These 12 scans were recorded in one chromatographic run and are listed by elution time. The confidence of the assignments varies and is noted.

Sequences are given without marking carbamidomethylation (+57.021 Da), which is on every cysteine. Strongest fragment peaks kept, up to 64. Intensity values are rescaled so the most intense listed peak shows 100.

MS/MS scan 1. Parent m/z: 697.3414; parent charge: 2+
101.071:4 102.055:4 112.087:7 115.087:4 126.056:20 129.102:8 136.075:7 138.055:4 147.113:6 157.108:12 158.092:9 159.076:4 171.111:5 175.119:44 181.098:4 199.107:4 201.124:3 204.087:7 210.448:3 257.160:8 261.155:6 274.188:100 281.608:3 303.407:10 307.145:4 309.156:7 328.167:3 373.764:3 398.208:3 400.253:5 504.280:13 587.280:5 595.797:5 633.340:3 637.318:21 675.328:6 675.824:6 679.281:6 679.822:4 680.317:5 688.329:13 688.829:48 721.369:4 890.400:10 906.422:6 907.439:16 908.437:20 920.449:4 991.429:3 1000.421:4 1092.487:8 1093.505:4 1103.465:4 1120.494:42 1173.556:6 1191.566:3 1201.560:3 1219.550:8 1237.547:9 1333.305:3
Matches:
1) RN(hexnac)WTETEVR | highly likely, 90%
Source protein: Dipeptidase 1 (Dpep1, P31428)
Species: Mus musculus
Precursor neutral mass: 1392.668 Da
Order not shown by the fragments: R1-N2, W3-E5, T6-E7
Marked peaks: immonium E = 102.055, immonium R-NH3 = 112.087, y1-H2O = 157.108, y1-NH3 = 158.092, y1 = 175.119, y2-NH3 = 257.160, y2 = 274.188, y4 = 504.280, parent-H2O 2+ = 688.329, parent-NH3 2+ = 688.829, b5 = 890.400, y7 = 920.449, b7-NH3 = 1103.465, b7 = 1120.494, a8 = 1191.566, b8-H2O = 1201.560, b8 = 1219.550

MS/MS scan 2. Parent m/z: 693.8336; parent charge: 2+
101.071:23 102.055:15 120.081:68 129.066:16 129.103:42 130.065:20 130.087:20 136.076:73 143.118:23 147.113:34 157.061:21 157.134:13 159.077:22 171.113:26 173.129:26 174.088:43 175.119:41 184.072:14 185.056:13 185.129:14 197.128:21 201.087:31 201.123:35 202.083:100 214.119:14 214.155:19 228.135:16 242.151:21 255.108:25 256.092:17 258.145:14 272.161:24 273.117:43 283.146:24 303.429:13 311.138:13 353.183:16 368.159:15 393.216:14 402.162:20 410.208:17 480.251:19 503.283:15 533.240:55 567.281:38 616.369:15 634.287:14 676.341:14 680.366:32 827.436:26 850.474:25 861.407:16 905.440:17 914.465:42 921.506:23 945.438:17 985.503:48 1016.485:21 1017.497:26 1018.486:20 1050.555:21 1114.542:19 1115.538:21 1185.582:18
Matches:
1) NSAEASFLSSM(ox)VK | almost certain, 99%
Source protein: Regenerating islet-derived protein 3-beta (Reg3b, P35230)
Species: Mus musculus
Precursor neutral mass: 1385.653 Da
Order not shown by the fragments: N1-S2, M11-V12
Marked peaks: immonium E = 102.055, immonium F = 120.081, y1-H2O = 129.103, y1-NH3 = 130.087, y1 = 147.113, a2 = 174.088, b2-H2O = 184.072, b2-NH3 = 185.056, b2 = 202.083, b3-H2O = 255.108, b3-NH3 = 256.092, b3 = 273.117, y3 = 393.216, b4 = 402.162, y4 = 480.251, y5-CH4SO = 503.283, y5 = 567.281, y6-CH4SO = 616.369, y6 = 680.366, y7 = 827.436, y8 = 914.465, y9-CH4SO = 921.506, y9 = 985.503, y10 = 1114.542, y10 13C = 1115.538, y11 = 1185.582

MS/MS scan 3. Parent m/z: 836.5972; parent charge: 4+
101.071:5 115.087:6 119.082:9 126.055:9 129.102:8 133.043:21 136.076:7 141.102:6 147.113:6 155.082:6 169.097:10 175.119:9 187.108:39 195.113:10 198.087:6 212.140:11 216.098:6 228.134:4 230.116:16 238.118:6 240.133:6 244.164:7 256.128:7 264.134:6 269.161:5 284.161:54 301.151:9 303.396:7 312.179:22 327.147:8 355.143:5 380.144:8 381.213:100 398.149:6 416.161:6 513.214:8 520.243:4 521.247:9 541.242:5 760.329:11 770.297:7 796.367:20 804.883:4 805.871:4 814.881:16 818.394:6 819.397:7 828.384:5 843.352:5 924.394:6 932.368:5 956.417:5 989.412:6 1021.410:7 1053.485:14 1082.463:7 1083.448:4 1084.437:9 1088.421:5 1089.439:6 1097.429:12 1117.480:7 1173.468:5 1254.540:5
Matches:
1) TQAGCEITCPDNSHYELCGPPCPASCPPPA | highly likely, 90%
Source protein: Mucin-2 (Fcgbp, E9Q9C6)
Species: Mus musculus
Precursor neutral mass: 3342.360 Da
Order not shown by the fragments: T1-Q2, G4-I7, T8-C9, P10-E16, L17-G19, P20-C22, P23-S25, P29-A30
Marked peaks: immonium Q = 101.071, immonium C(cam) = 133.043, immonium Y = 136.076, internal-GP = 155.082, y2-H2O = 169.097, y2 = 187.108, internal-PP = 195.113, b2 = 230.116, internal-PAS-H2O = 238.118, internal-PAS = 256.128, y3 = 284.161, b3 = 301.151, internal-PPC = 355.143, y4 = 381.213, internal-CPAS = 416.161, internal-PCPAS = 513.214, y5 = 541.242, b7 = 760.329, y8 = 796.367, b16 2+ = 932.368, b9 = 1021.410, b19-H2O 2+ = 1088.421, b19 2+ = 1097.429

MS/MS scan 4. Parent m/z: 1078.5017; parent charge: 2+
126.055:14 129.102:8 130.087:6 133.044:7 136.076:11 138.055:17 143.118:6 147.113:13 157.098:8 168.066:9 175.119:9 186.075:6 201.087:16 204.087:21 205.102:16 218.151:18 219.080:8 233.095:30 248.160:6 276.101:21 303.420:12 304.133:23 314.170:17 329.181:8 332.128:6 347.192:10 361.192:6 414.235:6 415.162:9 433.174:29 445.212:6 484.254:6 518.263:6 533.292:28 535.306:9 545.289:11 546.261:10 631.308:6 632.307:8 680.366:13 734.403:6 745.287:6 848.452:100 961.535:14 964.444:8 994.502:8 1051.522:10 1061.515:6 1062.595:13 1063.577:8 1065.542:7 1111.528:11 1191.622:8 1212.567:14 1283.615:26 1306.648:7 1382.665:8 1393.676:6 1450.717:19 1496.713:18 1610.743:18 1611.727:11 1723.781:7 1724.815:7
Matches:
1) TMAELCGSDETLPAFSVEAK | almost certain, 99%
Source protein: Mucin-2 (Fcgbp, E9Q9C6)
Species: Mus musculus
Precursor neutral mass: 2154.989 Da
Order not shown by the fragments: T1-M2, P13-A14, S16-V17
Marked peaks: y1-H2O = 129.102, y1-NH3 = 130.087, immonium C(cam) = 133.044, y1 = 147.113, internal-AE = 201.087, a2 = 205.102, y2 = 218.151, b2 = 233.095, b3 = 304.133, internal-AEL = 314.170, y3-H2O = 329.181, internal-MAE = 332.128, y3 = 347.192, b4-H2O = 415.162, b4 = 433.174, internal-MAEL = 445.212, a5 = 518.263, y5 = 533.292, b5 = 546.261, internal-PAFSVE = 631.308, y6 = 680.366, y8 = 848.452, y9 = 961.535, y10 = 1062.595, y11 = 1191.622, y12 = 1306.648, y13 = 1393.676, y14 = 1450.717, y15 = 1610.743

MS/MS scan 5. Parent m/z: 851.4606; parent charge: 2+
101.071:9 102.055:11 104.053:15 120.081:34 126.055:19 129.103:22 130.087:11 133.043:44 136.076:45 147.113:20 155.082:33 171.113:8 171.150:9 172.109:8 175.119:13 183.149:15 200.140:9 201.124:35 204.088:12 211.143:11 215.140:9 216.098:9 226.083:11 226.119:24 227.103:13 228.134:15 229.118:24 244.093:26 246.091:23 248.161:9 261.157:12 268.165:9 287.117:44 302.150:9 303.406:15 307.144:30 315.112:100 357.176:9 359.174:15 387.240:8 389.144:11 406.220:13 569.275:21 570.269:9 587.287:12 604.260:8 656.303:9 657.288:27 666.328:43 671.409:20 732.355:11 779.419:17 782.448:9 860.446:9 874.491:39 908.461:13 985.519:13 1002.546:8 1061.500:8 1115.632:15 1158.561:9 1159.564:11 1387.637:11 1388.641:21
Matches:
1) EVMNLLQPLN(hexnac)VTK | highly likely, 85%
Source protein: Carboxypeptidase Q (Cpq, Q9WVJ3)
Species: Mus musculus
Precursor neutral mass: 1700.907 Da
Order not shown by the fragments: E1-V2, M3-L5, P8-V11
Marked peaks: immonium Q = 101.071, a1 = 102.055, immonium M = 104.053, y1-H2O = 129.103, y1-NH3 = 130.087, y1 = 147.113, a2 = 201.124, b2 = 229.118, y2 = 248.161, internal-MNL = 359.174, b5-H2O = 569.275, b5 = 587.287, y6 = 874.491, b8-NH3 = 908.461, y7-NH3 = 985.519, y7 = 1002.546, y8 = 1115.632

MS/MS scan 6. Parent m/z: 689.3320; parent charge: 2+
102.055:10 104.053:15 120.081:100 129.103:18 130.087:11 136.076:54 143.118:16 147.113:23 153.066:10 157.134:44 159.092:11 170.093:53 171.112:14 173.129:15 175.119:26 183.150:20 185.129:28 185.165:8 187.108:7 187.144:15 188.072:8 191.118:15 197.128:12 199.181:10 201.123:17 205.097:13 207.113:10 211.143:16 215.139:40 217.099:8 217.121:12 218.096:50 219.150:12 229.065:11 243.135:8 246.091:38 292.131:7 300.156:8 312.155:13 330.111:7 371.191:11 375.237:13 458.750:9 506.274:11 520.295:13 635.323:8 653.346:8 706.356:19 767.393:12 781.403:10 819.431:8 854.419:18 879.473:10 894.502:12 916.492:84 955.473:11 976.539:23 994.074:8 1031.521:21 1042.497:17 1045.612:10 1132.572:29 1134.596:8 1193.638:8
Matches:
1) SFTSTSNFMSIR | highly likely, 95%
Source protein: Scavenger receptor cysteine-rich domain-containing protein DMBT1 (Dmbt1, Q60997)
Species: Mus musculus
Precursor neutral mass: 1376.649 Da
Order not shown by the fragments: S1-T3, S10-I11
Marked peaks: immonium M = 104.053, immonium F = 120.081, y1 = 175.119, a2 = 207.113, b2-H2O = 217.099, y3 = 375.237, y4 = 506.274, y5 = 653.346, y6 = 767.393, y7 = 854.419, y8 = 955.473, y9 = 1042.497

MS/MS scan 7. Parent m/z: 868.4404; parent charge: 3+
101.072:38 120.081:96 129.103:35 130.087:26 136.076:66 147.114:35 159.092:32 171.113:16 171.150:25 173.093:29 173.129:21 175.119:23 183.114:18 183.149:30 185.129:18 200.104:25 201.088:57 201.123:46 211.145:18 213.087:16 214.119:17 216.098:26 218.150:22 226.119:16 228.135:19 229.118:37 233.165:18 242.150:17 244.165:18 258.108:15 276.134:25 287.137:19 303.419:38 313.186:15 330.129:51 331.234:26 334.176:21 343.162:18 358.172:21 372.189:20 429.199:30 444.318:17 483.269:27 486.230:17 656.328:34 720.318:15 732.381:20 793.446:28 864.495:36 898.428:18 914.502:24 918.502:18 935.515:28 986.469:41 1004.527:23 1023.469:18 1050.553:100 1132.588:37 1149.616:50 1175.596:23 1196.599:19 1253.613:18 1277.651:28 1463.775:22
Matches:
1) TASGGAFVM(ox)SNVPIGPLPDQYPPNR via the M+2 peak | more likely than not, 70%
Precursor neutral mass: 2602.299 Da (M+2 peak)
Marked peaks: immonium Q = 101.072, immonium F = 120.081, immonium Y = 136.076, b2 = 173.093, y1 = 175.119, y4 = 483.269, y13 2+ = 732.381, y8 = 986.469, y10 = 1196.599, y11 = 1253.613, y13 = 1463.775

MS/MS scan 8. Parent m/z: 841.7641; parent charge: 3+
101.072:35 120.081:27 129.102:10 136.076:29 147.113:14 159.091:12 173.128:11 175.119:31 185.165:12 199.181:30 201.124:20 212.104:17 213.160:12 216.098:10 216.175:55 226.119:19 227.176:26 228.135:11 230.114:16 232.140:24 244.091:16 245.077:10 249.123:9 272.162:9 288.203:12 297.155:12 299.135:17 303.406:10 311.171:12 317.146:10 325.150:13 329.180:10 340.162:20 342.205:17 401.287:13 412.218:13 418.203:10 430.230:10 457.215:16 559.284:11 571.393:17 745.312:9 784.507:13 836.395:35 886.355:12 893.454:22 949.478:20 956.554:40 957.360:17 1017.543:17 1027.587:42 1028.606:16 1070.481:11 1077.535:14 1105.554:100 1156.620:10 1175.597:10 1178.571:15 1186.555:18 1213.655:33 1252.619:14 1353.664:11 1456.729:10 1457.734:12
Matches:
1) QQELTHQEHRVMLVNSMNTVK via the M+1 peak | about even, 55%
Precursor neutral mass: 2522.270 Da (M+1 peak)
Marked peaks: a1 = 101.072, y1-H2O = 129.102, y1 = 147.113, y15 2+ = 893.454

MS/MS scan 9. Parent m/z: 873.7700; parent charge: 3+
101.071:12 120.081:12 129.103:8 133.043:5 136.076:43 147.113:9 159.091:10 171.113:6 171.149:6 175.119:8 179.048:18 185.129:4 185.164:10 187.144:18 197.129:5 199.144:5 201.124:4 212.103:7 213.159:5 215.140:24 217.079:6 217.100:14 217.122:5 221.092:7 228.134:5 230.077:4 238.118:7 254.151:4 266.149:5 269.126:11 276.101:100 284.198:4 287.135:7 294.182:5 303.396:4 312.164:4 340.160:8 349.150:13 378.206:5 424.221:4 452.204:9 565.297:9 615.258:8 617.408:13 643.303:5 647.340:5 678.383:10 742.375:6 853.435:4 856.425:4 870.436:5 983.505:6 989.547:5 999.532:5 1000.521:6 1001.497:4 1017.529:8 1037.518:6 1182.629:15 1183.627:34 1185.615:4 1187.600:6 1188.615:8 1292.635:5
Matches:
1) SAQLGDAVQLACLPPAGEILPNGAPC | highly likely, 90%
Precursor neutral mass: 2618.288 Da
Order not shown by the fragments: S1-Q3, L4-A7, A11-L13, P14-L20, P21-A24
Marked peaks: immonium Q = 101.071, immonium C(cam) = 133.043, y1 = 179.048, internal-PPA = 266.149, b3-H2O = 269.126, y2 = 276.101, b3 = 287.135, internal-PNGA = 340.160, internal-PPAGEI = 565.297, y6 = 615.258, b7 = 643.303, b8 = 742.375, b9 = 870.436, b10 = 983.505, b11-NH3 = 1037.518, y13 = 1292.635

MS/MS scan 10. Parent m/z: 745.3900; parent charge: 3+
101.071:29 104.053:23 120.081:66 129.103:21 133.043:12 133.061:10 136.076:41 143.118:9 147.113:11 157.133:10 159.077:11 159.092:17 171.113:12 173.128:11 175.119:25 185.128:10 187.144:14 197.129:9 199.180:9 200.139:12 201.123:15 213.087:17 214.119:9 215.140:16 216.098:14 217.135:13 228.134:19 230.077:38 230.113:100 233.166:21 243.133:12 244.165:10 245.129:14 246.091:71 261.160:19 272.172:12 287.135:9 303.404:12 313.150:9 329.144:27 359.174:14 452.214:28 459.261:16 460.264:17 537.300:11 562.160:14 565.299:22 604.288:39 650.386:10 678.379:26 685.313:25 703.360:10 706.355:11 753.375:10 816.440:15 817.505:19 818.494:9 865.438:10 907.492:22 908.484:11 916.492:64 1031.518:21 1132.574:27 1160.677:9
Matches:
1) SAQLGDAVQLACLPPAGEILPN | less likely, 30%
Precursor neutral mass: 2233.148 Da
Marked peaks: immonium Q = 101.071, immonium C(cam) = 133.043, y1 = 133.061, b2 = 159.077, y2-NH3 = 213.087, y2 = 230.113, b3 = 287.135, y9 = 907.492

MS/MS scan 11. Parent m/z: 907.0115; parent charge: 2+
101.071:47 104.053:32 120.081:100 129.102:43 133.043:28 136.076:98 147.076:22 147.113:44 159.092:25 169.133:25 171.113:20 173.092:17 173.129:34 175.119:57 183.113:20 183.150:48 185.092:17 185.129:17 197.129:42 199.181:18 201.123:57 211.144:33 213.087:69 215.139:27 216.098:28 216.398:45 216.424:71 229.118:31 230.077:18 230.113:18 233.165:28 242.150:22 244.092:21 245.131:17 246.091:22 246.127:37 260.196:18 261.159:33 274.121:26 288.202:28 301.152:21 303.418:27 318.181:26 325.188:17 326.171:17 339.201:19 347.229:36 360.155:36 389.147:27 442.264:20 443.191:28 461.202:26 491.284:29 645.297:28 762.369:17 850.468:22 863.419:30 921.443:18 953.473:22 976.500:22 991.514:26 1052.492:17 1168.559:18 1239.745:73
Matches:
1) IPDFTPLQNEVLVSLK | highly likely, 90%
Source protein: Protein LEG1 homolog (Leg1, Q8C6C9)
Species: Mus musculus
Precursor neutral mass: 1812.008 Da
Order not shown by the fragments: F4-V13
Marked peaks: immonium Q = 101.071, immonium F = 120.081, y1-H2O = 129.102, y1 = 147.113, a2 = 183.150, b2 = 211.144, y2 = 260.196, b3 = 326.171, internal-PLQ = 339.201, y3 = 347.229, internal-PDF = 360.155, y8-H2O 2+ = 442.264, internal-PDFT = 461.202, y15 2+ = 850.468

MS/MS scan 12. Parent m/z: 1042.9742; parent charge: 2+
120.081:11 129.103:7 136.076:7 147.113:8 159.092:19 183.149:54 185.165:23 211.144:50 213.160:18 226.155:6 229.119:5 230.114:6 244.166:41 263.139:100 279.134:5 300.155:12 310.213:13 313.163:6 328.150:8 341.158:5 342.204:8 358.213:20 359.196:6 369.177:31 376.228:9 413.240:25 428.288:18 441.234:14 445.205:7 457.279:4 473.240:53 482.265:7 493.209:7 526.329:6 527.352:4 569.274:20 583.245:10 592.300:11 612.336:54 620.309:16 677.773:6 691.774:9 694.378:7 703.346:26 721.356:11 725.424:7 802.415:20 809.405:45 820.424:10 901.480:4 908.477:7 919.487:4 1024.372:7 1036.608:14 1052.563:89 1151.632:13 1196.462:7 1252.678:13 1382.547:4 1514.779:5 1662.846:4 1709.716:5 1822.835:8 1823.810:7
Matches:
1) DQTHTPDSCPGWLDVLPF | more likely than not, 80%
Precursor neutral mass: 2083.934 Da
Marked peaks: immonium F = 120.081, immonium W = 159.092, y2 = 263.139, y3-H2O = 358.213, y3 = 376.228, y4-H2O = 457.279, b5 = 583.245, b12 2+ = 691.774, b9-H2O = 1024.372, b11 = 1196.462, b12 = 1382.547, b15 = 1709.716, b16 = 1822.835, y16-H2O = 1823.810

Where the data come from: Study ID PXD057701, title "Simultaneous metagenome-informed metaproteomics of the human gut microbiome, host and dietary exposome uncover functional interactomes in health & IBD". The study's record names Homo sapiens and Mus musculus. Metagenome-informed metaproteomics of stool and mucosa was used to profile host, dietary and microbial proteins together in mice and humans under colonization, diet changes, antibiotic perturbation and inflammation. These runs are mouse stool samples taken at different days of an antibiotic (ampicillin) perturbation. Digested with trypsin. Dissociation method: HCD.